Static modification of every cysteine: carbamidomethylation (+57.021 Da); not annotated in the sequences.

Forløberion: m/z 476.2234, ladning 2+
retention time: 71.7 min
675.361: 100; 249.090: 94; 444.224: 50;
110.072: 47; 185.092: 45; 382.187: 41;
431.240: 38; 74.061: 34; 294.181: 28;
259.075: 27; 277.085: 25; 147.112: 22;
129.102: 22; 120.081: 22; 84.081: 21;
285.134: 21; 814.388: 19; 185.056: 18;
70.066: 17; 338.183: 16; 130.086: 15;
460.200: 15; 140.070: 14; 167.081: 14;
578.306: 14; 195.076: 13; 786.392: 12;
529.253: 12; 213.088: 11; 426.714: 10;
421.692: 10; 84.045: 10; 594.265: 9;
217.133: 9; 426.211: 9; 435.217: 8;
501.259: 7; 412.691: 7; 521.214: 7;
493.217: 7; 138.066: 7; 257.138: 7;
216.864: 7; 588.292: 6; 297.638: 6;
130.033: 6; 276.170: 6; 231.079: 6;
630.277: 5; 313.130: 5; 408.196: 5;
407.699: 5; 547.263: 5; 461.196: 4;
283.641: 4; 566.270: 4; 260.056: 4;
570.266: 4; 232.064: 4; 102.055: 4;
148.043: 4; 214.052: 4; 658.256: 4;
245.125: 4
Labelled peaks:
147.11: y1
294.18: y2
431.24: y3
578.31: y4
675.36: y5
338.18: y5++
277.09: b2
129.10: y1-H2O
130.09: y1-NH3
276.17: y2-H2O
786.39: y6-H2O
213.09: b2-CH4SO
259.08: b2-H2O
594.27: b5-CH4SO
249.09: a2
444.22: precursor-CH4SO++
257.14: internal-FH-CO
285.13: internal-FH
382.19: internal-PFH
529.25: internal-PFHF
70.07: P immonium
84.05: E-H2O immonium
84.08: K-NH3 immonium
102.06: E immonium
110.07: H immonium
120.08: F immonium
Peptide: M[Oxidation]EPFHFK
Certainty: very strong, 99%
Modified residues: oxidation on M1; Calculated mass: 950.4320 Da; Intensity explained: 66%; Bonds covered: 5 of 6; Source protein: Plasma protease C1 inhibitor (SERPING1, P05155); Residues: 310-316; Protein's organism: Homo sapiens; Residues whose order the peaks leave open: M1-E2

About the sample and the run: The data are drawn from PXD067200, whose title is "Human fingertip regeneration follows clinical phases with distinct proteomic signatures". Sample organism: Homo sapiens. Experimental condition: material: wound fluid; clinical group: fingertip amputation wound; treatment: silicone finger cap. The digestion used trypsin. Acquired on Q Exactive HF.